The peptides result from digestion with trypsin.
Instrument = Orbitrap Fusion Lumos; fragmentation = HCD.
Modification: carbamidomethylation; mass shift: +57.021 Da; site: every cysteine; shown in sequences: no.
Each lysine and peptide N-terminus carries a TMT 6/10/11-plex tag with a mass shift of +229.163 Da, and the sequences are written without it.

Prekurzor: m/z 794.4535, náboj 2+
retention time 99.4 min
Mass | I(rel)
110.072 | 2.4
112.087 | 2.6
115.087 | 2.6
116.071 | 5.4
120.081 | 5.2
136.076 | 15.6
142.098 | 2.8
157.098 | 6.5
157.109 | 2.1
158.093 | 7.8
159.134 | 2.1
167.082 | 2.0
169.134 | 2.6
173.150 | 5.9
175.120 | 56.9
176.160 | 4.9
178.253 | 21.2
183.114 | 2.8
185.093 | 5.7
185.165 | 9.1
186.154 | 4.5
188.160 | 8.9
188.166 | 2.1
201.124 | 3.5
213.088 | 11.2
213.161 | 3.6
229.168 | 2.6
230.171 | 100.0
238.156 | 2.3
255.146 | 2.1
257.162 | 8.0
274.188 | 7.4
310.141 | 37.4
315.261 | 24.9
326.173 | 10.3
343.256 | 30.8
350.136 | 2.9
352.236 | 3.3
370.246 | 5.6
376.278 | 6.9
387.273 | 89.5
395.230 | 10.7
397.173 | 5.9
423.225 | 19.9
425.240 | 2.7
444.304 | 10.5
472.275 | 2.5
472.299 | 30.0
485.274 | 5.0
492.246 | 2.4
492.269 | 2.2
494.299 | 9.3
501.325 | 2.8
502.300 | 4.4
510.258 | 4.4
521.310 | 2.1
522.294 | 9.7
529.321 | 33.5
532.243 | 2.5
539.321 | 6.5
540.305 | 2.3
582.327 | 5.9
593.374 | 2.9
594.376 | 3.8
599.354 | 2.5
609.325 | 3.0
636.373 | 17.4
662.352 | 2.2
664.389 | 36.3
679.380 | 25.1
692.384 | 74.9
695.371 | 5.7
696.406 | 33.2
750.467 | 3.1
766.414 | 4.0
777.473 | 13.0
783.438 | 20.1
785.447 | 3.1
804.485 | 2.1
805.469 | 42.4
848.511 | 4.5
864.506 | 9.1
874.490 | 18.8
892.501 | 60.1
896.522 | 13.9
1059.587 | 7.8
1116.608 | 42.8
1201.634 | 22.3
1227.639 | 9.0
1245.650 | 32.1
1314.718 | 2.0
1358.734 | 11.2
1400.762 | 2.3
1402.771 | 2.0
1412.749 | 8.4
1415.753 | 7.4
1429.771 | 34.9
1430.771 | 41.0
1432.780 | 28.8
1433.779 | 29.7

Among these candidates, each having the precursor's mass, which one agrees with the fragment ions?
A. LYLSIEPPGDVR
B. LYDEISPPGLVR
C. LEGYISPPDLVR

C

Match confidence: confident, 99%
Explained peaks: 230.171 intact tag, 387.273 y3, 692.384 b4, 892.501 b6, 175.120 y1, 1116.608 y10, 805.469 b5, 310.141 PPD internal, 664.389 a4, 529.321 b3, 696.406 y6, 1245.650 y11, 343.256 b1, 472.299 b2, 679.380 y6-NH3, 315.261 a1, 1201.634 b9, 783.438 y7, 423.225 PPDL internal, 874.490 b6-H2O, 136.076 Y immonium, 896.522 y8, 777.473 a5, 213.088 PD internal, 395.230 ISPP internal, 444.304 a2, 326.173 PDL internal, 522.294 PPDLV internal, 864.506 a6, 185.165 LV-CO internal, 1227.639 y11-H2O, 257.162 y2-NH3, 1059.587 y9, 158.093 y1-NH3, 274.188 y2, 157.098 SP-CO internal, 397.173 SPPD internal, 582.327 y5-NH3, 185.093 SP internal, 370.246 y3-NH3, 485.274 y4-NH3, 502.300 y4, 766.414 y7-NH3, 213.161 LV internal, 201.124 IS internal, 785.447 precursor-H2O++, 350.136 EGY internal, 183.114 IS-H2O internal, 501.325 a3, 425.240 PDLV internal, 112.087 R-NH3 immonium, 599.354 y5, 157.109 y1-H2O, 1314.718 b10, 167.082 SP-H2O internal